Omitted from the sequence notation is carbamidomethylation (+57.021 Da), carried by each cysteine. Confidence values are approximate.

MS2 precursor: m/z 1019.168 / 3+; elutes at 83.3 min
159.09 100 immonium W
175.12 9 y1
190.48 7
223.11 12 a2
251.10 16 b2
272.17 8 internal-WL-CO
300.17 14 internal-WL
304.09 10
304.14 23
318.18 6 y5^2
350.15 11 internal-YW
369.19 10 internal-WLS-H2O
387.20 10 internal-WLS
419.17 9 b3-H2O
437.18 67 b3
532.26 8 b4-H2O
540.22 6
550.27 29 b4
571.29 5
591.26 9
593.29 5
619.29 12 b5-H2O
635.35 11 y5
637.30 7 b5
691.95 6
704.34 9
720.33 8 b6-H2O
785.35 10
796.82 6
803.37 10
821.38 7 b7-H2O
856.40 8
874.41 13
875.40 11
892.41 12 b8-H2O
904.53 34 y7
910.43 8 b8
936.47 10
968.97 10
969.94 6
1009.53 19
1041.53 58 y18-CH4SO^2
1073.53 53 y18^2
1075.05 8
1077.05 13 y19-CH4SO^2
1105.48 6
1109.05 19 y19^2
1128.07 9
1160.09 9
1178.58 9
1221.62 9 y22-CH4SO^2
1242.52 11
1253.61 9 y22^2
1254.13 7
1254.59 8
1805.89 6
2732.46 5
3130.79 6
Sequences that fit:
* SYWLSTTAPLPM(+15.99)M(+15.99)PVAEEDIRPYISR (confidence 90%)
Bond coverage: 9 of 25 | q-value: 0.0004 | Taxon: Bos taurus | Stretches of unproven order: S1-Y2, P9-D19, I20-R21, P22-S25

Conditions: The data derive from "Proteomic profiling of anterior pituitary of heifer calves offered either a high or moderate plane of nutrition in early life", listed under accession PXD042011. Species: Bos taurus. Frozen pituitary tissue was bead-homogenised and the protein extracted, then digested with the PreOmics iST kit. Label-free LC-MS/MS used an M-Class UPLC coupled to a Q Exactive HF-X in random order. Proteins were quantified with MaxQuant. Protease used: trypsin. The fragments were produced by HCD.